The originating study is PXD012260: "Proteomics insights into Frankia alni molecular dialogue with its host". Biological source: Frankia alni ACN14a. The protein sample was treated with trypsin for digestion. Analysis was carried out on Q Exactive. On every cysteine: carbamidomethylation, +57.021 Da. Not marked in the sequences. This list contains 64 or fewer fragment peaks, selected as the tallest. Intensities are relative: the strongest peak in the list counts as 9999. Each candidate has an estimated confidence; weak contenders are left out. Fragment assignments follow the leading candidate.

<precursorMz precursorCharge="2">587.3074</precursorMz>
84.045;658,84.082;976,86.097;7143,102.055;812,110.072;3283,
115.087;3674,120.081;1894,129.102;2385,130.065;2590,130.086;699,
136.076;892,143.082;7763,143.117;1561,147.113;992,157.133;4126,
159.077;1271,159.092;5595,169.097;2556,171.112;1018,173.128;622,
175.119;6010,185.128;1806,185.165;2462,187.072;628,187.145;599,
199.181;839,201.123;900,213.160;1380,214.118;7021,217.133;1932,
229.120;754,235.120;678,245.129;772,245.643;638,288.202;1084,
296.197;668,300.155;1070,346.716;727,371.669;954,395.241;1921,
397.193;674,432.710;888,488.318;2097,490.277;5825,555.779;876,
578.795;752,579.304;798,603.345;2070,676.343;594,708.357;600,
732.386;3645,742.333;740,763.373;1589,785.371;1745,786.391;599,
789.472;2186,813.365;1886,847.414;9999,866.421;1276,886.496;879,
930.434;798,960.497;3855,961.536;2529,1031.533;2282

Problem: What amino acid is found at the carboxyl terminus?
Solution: R = arginine.

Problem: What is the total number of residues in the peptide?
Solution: 11 residues in total.

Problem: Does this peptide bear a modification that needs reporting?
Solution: Negative.

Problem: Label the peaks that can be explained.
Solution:
y1 175.12
y2 288.20
y4 488.32
y5 603.35
y6 732.39
y7 847.41
y8 960.50
y9 1031.53
b2 143.08
b3 214.12
a2 115.09
precursor-NH3^2 578.80
internal-AL-CO 157.13
internal-TV-CO 173.13
internal-AL 185.13
internal-VL-CO 185.17
internal-TV 201.12
internal-VL 213.16
internal-LD 229.12
internal-ALD 300.16
imm E-H2O 84.05
imm L/I 86.10
imm E 102.06

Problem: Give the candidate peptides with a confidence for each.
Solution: AAALDEDTVLR
Estimated probability: 0.99